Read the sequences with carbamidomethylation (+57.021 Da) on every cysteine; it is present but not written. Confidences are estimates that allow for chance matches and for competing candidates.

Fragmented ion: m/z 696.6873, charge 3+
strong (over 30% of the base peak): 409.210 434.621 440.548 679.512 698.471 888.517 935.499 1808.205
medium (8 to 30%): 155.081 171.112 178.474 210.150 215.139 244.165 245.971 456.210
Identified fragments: y3 +DFK at 409.210; y8 at 888.517; b2 +LG at 171.112
Assignment: LGYCYIGTANSPGLVIDFK (about even)
Precursor neutral mass: 2087.040 Da

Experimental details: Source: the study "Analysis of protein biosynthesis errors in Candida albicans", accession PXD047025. Species of origin: Candida albicans. Digestion was done with trypsin. The peptides were measured on Q Exactive.